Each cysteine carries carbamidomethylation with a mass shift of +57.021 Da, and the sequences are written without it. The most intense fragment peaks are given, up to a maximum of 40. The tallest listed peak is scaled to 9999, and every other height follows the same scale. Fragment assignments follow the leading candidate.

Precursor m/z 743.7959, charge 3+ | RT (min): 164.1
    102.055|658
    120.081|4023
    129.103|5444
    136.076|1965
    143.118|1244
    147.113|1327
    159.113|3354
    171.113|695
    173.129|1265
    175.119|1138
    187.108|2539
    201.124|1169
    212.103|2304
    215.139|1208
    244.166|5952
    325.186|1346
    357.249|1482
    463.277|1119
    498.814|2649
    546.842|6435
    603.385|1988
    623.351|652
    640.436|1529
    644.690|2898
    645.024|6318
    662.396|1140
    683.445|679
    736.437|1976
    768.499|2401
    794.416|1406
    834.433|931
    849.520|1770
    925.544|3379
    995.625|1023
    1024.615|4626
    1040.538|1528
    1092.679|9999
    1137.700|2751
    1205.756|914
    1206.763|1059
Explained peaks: y_1+ 147.113, y_2+ 244.166, y_3+ 357.249, y_6+ 640.436, y_7+ 768.499, y_9+ 995.625, y_10+ 1092.679, y_10++ 546.842, y_11+ 1205.756, y_11++ 603.385, b_2+ 171.113, b_7+ 683.445, b_10+ 925.544, b_10++ 463.277, b_11+ 1024.615, b_12+ 1137.700, y_1-H2O+ 129.103, a_2+ 143.118, int(VT-CO) 173.129, int(VT) 201.124, int(PN) 212.103, int(TI) 215.139, int(LPN) 325.186, int(PNIQAV) 623.351, y_11+ 13C 1206.763
What it could be: {"LGKVTIAQGGVLPNIQAVLLPK": 0.99}
Mods: none | Formula: C103H181N27O27 | Theoretical neutral mass: 2228.3620 Da | Error: +1.7 ppm | Intensity explained: 64% | Cleavages seen: 11 of 21 | Measured neutral mass: 2228.366 Da | Residues the ladder does not order: L1-G2, K3-A7, Q8-G10, N14-I15, A17-L19

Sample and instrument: Taxonomy: Homo sapiens. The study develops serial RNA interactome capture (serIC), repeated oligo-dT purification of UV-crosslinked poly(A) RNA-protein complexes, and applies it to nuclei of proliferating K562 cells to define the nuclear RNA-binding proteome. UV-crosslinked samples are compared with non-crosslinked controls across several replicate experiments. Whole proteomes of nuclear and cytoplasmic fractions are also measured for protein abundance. Experimental condition: strain: K562; material: nuclear fraction; extract: total protein; method: nanoLC-MS/MS Q Exactive Plus, data-dependent. Precursor fragmentation: HCD.